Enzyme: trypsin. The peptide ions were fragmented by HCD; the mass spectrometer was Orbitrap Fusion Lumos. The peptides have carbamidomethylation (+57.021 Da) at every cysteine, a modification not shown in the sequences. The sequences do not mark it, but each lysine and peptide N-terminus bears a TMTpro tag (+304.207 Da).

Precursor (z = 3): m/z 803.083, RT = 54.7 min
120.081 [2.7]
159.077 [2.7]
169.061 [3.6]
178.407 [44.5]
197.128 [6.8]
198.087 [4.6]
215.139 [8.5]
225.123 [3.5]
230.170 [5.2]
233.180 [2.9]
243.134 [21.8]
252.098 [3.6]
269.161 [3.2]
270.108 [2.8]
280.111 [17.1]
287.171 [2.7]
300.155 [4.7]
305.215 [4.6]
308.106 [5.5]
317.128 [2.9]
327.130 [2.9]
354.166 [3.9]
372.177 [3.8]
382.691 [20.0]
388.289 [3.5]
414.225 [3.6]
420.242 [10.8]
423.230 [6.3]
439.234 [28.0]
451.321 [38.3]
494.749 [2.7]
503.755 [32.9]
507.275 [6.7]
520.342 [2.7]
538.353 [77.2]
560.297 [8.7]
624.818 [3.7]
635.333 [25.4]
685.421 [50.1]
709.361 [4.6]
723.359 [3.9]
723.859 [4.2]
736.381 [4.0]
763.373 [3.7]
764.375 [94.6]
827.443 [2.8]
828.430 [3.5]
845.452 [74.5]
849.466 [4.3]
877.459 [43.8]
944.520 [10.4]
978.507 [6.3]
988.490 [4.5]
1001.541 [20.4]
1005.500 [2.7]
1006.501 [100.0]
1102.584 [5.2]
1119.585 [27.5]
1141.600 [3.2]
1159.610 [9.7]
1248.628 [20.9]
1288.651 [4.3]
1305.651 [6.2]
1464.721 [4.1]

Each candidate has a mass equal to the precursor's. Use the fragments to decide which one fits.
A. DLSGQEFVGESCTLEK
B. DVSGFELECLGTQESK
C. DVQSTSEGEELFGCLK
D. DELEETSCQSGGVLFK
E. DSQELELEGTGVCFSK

E, namely DSQELELEGTGVCFSK.

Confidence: confident, 99%
Fragment ions: [(451.321, "y1"), (538.353, "y2"), (685.421, "y3"), (845.452, "y4"), (423.230, "y4^2"), (944.520, "y5"), (1001.541, "y6"), (1102.584, "y7"), (1159.610, "y8"), (1288.651, "y9"), (420.242, "b1"), (507.275, "b2"), (635.333, "b3"), (764.375, "b4"), (877.459, "b5"), (1006.501, "b6"), (1119.585, "b7"), (1248.628, "b8"), (1305.651, "b9"), (520.342, "y2-18"), (827.443, "y4-18"), (828.430, "y4-17"), (414.225, "y4-18^2"), (1141.600, "y8-18"), (988.490, "b6-18"), (736.381, "a4"), (849.466, "a5"), (978.507, "a6"), (159.077, "internal GT"), (215.139, "internal EL-28"), (225.123, "internal EL-18"), (243.134, "internal EL"), (280.111, "internal CF-28"), (300.155, "internal LEG"), (308.106, "internal CF"), (317.128, "internal GVC"), (354.166, "internal ELE-18"), (372.177, "internal ELE"), (120.081, "immonium F"), (305.215, "tag ion")]